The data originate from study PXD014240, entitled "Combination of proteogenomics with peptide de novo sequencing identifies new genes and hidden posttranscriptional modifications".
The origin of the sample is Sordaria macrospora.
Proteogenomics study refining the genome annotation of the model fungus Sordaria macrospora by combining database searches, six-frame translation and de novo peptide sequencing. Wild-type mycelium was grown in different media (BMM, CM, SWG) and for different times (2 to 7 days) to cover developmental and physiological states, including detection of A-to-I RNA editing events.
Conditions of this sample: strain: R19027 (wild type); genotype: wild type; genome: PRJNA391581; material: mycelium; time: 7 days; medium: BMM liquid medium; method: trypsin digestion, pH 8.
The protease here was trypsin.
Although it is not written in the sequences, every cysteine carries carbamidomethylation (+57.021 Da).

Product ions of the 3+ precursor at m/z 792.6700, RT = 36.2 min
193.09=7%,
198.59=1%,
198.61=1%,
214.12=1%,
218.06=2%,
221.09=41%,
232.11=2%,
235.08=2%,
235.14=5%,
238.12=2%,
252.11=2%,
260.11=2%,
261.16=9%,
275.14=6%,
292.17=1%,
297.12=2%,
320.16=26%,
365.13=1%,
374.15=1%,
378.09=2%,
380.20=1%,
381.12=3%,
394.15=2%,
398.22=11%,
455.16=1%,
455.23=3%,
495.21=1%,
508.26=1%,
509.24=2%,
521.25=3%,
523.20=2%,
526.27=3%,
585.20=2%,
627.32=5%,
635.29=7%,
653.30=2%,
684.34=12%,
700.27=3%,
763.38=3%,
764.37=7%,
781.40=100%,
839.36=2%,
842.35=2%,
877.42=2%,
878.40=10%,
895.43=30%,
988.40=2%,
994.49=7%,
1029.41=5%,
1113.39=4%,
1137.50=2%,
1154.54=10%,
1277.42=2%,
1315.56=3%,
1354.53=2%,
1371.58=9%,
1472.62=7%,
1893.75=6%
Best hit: YGVYGCGFTGCCVNPGTQHNK
P(correct): 0.99
Monoisotopic mass: 2374.9882 Da | Share of listed intensity explained: 84% | Neutral mass: 2374.988 Da | Residues whose order the peaks leave open: Y1-G2, G5-C6, G7-F8, G10-C11, N20-K21
Assignments: 214.12 is internal VN, 218.06 is internal GC, 221.09 is b2+, 232.11 is internal CV-CO, 252.11 is internal HN, 260.11 is internal CV, 261.16 is y2+, 292.17 is a3+, 320.16 is b3+, 365.13 is internal CGF, 374.15 is internal CVN, 378.09 is internal GCC, 381.12 is internal YGC, 398.22 is y3+, 508.26 is y4-H2O+, 509.24 is y4-NH3+, 521.25 is internal PGTQH, 526.27 is y4+, 627.32 is y5+, 635.29 is internal PGTQHN, 684.34 is y6+, 700.27 is b6+, 763.38 is y7-H2O+, 764.37 is y7-NH3+, 781.40 is y7+, 877.42 is y8-H2O+, 878.40 is y8-NH3+, 895.43 is y8+, 994.49 is y9+, 1137.50 is y10-NH3+, 1154.54 is y10+, 1371.58 is y12+, 1472.62 is y13+, 1893.75 is y17+